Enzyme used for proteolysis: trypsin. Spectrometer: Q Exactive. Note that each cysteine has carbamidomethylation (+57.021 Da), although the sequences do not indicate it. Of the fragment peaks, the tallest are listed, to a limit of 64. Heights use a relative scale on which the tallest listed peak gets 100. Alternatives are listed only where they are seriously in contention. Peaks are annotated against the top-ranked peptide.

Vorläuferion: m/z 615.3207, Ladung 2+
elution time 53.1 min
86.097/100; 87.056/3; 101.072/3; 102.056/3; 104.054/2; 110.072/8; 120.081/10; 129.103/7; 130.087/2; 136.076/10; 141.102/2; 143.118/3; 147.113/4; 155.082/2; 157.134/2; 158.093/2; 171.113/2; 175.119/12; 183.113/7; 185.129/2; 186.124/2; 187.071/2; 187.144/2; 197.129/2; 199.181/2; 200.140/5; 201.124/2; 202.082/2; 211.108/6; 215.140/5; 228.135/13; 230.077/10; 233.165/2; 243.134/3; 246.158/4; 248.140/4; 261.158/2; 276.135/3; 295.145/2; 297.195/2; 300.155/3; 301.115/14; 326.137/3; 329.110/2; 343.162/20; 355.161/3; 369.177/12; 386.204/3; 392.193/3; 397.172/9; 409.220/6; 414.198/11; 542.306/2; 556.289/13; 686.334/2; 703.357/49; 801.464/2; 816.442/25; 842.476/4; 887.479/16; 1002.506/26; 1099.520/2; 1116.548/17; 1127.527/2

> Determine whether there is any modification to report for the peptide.
No modification to report.

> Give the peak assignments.
- imm L/I, 86.10
- imm N, 87.06
- imm F, 120.08
- imm Y, 136.08
- int AI-CO, 157.13
- y1-NH3+, 158.09
- y1+, 175.12
- int AI, 185.13
- int DA, 187.07
- a2+, 200.14
- int ND-CO, 202.08
- b2-NH3+, 211.11
- b2+, 228.14
- int ND, 230.08
- int IF-CO, 233.17
- y2+, 246.16
- int IF, 261.16
- int FF, 295.15
- int DAI, 300.16
- int NDA, 301.12
- b3-NH3+, 326.14
- b3+, 343.16
- a4+, 386.20
- y3-NH3+, 392.19
- b4-NH3+, 397.17
- y3+, 409.22
- b4+, 414.20
- y4+, 556.29
- y5-NH3+, 686.33
- y5+, 703.36
- y6+, 816.44
- y7+, 887.48
- y8+, 1002.51
- y9-NH3+, 1099.52
- y9+, 1116.55

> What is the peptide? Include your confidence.
INDAIFFYAR
Estimated confidence: 99%
Not ruled out: -

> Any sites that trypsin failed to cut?
No site was missed.

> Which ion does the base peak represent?
The ion observed at m/z 86.097 is imm L/I. It represents the immonium ion of leucine or isoleucine.

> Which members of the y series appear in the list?
y1, y2, y3, y4, y5, y6, y7, y8 and y9.